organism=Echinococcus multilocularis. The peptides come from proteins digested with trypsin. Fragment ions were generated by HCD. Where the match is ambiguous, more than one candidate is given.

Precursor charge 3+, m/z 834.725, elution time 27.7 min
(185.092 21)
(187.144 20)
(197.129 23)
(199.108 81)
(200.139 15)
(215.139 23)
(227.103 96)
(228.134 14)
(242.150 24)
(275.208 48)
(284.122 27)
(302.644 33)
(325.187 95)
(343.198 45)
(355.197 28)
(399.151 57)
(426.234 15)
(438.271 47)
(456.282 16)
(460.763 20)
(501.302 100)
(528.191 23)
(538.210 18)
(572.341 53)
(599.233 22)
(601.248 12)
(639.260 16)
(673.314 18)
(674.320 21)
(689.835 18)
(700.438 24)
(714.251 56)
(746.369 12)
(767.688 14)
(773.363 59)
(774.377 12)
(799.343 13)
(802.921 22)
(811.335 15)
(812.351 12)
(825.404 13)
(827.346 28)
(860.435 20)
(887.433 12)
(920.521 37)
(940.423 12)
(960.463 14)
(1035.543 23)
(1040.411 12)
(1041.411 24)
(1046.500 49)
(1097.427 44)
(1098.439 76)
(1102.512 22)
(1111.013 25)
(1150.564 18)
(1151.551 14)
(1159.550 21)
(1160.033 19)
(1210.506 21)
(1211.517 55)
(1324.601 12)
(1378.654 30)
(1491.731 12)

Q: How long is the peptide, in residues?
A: The peptide is 23 residues long.

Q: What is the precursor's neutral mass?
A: It comes to 2501.153 Da, via (m/z − 1.00728) × 3.

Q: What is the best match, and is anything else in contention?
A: (+42.01)-AAPEGDEADLLNNDDGYKAPEKK (99%)

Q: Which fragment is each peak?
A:
y4 501.302
y21^3 773.363
int(PEGD) 399.151
y5 572.341
y19^2 1046.500
y2 275.208
y8 920.521
y12 1378.654
int(PEK) 355.197
int(PEG) 284.122
y20^2 1111.013
y4-H2O^2 242.150
y6 700.438
int(PEGDE) 528.191
y9 1035.543
y14^2 802.921
y20-NH3^2 1102.512
int(PEGDEA) 599.233
b2 185.092
y21^2 1159.550
y8^2 460.763
y15^2 860.435
y10 1150.564
y12^2 689.835
int(KAPE) 426.234
y17^2 960.463
y13 1491.731
y16-NH3^2 887.433
y13^2 746.369
Apparently also in the isolation window: GAITIIGGGDTATC(+57.02)C(+57.02)AK (2+, m/z 833.40): b4 343.198, b5 456.282, y4 538.210, y5 639.260, y10 1040.411, y11 1097.427